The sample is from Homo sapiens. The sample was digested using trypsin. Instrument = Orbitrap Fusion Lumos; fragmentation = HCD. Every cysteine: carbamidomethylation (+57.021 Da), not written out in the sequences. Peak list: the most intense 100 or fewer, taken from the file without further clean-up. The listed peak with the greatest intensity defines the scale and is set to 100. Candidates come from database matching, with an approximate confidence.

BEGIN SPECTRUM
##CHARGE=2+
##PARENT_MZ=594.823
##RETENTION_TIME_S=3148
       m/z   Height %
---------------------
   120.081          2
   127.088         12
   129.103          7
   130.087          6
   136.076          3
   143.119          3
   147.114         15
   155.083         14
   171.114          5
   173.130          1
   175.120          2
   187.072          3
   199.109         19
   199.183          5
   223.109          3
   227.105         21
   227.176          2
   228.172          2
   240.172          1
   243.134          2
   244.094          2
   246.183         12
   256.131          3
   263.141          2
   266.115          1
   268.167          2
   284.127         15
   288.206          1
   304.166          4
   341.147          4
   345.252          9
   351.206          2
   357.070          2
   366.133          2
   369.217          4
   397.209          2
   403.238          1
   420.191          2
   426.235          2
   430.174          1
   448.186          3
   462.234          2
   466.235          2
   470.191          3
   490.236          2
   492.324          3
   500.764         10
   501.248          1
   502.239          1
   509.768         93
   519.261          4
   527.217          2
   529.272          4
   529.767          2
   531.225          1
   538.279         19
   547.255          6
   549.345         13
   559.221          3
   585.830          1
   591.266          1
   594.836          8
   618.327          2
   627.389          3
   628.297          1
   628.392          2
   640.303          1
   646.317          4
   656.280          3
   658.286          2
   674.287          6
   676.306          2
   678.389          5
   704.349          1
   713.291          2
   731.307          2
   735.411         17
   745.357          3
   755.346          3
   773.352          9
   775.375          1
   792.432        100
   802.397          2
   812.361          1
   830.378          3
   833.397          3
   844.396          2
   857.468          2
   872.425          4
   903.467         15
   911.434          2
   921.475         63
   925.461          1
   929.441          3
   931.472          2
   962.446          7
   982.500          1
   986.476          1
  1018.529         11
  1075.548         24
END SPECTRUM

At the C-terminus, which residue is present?
It is lysine (K).

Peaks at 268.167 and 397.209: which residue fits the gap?
The residue matching the gap of 129.042 is glutamate (E), residue mass 129.043.

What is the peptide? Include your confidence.
LGPEGGEGFVVK
Assignment confidence: high, 99%

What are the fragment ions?
792.432 y8 | 509.768 y10^2+ | 921.475 y9 | 1075.548 y11 | 227.105 int. PE | 199.109 int. PE-CO | 538.279 y11^2+ | 735.411 y7 | 903.467 y9-H2O | 147.114 y1 | 284.127 int. GPE | 155.083 int. GP | 549.345 y5 | 246.183 y2 | 127.088 int. GP-CO | 1018.529 y10 | 500.764 y10-H2O^2+ | 345.252 y3 | 129.103 y1-H2O | 130.087 y1-NH3 | 678.389 y6 | 171.114 b2 | 529.272 y11-H2O^2+ | 369.217 a4 | 304.166 int. GFV | 341.147 int. GPEG | 470.191 int. PEGGE | 143.119 a2 | 187.072 int. EG | 492.324 y4 | 268.167 b3 | 120.081 imm. F | 527.217 int. PEGGEG | 397.209 b4 | 529.767 y11-NH3^2+ | 228.172 y2-H2O | 844.396 b9 | 244.094 int. EGG | 266.115 int. GPE-H2O | 240.172 a3 | 640.303 b7 | 403.238 int. GFVV

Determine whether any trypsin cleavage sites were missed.
No, none.

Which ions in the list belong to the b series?
b2, b3, b4, b7 and b9.